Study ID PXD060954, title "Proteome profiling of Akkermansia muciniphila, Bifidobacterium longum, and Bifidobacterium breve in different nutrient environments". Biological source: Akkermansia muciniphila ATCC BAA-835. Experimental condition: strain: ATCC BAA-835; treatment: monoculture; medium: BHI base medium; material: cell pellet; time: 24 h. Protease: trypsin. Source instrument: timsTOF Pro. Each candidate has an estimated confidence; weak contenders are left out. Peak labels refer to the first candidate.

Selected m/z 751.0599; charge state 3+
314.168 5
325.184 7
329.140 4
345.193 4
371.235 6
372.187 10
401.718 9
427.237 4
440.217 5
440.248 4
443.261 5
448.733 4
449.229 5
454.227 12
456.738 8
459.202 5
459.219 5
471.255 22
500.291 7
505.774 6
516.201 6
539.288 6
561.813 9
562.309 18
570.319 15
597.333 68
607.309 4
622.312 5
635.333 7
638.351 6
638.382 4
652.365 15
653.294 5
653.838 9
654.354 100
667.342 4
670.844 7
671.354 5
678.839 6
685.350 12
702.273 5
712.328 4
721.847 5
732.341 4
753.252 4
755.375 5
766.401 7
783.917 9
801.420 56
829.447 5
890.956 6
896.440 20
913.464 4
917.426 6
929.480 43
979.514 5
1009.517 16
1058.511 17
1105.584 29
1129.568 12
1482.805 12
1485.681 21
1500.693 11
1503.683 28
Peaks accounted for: y3 +PVR (371.235) | y4 +E (500.291) | y5 +P (597.333) | y6 +G (654.354) | y7 +F (801.420) | y8 +Q (929.480) | y9 +E (1058.511) | y10 +A (1129.568) | y14(2+) (783.917) | y16(2+) +VD (890.956) | b4 (372.187) | b5 +V (471.255) | b6 +V (570.319) | b7 +D (685.350) | b9 +PN (896.440) | b10 +L (1009.517) | y8-NH3(2+) (456.738) | b5-NH3 (454.227) | b7-H2O (667.342) | b11-NH3 (1105.584) | a5 (443.261) | VVD internal (314.168) | PNL internal (325.184) | PNLLAE internal (638.351)
Likeliest peptide: SIGNVVDPNLLAEQFGPEPVR (99%)
Mods: none | Theoretical neutral mass: 2250.1644 Da | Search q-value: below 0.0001 | Organism: Akkermansia muciniphila | Observed mass: 2250.158 Da | Order not shown by the fragments: S1-N4, P8-N9, P19-R21